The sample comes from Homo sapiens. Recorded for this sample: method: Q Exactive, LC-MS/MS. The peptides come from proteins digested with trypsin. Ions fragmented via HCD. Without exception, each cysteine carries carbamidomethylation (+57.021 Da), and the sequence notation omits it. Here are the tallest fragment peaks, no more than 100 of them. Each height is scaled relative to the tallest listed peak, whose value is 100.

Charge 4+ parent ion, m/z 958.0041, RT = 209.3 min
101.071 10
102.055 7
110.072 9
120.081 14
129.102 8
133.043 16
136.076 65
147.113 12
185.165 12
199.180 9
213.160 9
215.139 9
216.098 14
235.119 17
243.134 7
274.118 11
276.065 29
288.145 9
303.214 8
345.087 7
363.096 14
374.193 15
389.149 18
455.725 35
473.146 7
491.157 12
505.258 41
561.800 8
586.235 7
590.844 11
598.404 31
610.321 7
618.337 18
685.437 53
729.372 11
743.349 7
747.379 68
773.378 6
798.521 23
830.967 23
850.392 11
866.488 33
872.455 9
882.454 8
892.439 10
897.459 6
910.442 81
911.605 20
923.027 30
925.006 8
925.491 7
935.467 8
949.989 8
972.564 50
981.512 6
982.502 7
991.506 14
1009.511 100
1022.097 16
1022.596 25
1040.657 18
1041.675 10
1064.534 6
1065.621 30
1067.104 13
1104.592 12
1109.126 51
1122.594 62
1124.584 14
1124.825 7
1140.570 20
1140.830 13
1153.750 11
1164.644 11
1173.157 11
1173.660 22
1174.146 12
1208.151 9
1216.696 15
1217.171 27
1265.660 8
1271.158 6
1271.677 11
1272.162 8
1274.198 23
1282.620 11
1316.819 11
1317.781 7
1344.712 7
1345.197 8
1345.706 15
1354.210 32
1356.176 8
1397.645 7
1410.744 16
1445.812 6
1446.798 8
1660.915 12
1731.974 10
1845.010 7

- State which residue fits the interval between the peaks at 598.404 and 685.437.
  A residue mass of 87.032, that of serine (S), matches the observed gap of 87.033.

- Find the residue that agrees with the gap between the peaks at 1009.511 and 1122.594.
  gap=113.083; residue=leucine or isoleucine (L/I); residue mass=113.084

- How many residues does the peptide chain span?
  The peptide is 34 residues long.

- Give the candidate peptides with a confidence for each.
  1) HPAAQLEYVICDSQSSVVLASQEYLELLSPVVRK	99%

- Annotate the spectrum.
  1009.511 (b_9), 910.442 (b_8), 747.379 (b_7), 136.076 (Imm-Y), 1122.594 (b_10), 685.437 (y_6), 1109.126 (y_20++), 972.564 (y_17++), 505.258 (b_5), 455.725 (b_8++), 866.488 (y_15++), 1354.210 (y_24++), 598.404 (y_5), 923.027 (y_16++), 1065.621 (y_19++), 276.065 (int(CD)), 1022.596 (y_18++ M+1), 1274.198 (y_23++), 798.521 (y_7), 830.967 (y_14++), 1173.660 (y_21++ M+1), 911.605 (y_8), 1040.657 (y_9), 618.337 (b_6), 389.149 (int(ICD)), 235.119 (b_2), 133.043 (Imm-C(cam)), 1022.097 (y_18++), 1410.744 (y_25++), 1345.706 (y_24-H2O++ M+1), 374.193 (b_7++), 363.096 (int(CDS)), 991.506 (b_9-H2O), 216.098 (int(SQ)), 491.157 (int(CDSQ)), 147.113 (y_1), 185.165 (int(VI-CO)), 1660.915 (y_14), 1104.592 (b_10-H2O), 729.372 (b_7-H2O), 850.392 (b_15++), 1173.157 (y_21++), 1164.644 (y_21-NH3++), 1282.620 (b_11), 892.439 (b_8-H2O), 1731.974 (y_15), 101.071 (Imm-Q), 288.145 (b_3-H2O), 213.160 (int(VI)), 110.072 (Imm-H), 215.139 (int(LE-CO)), 1208.151 (y_22-NH3++), 561.800 (b_10++), 129.102 (y_1-H2O), 882.454 (a_8), 303.214 (y_2), 1345.197 (y_24-H2O++), 345.087 (int(CDS-H2O)), 1397.645 (b_12), 102.055 (Imm-E), 243.134 (int(LE)), 610.321 (int(PAAQLE)), 981.512 (a_9)

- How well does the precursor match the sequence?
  +2.7 ppm, based on a calculated m/z of 958.0015.

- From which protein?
  Malonate--CoA ligase ACSF3, mitochondrial (ACSF3, Q4G176), residues 129 to 162.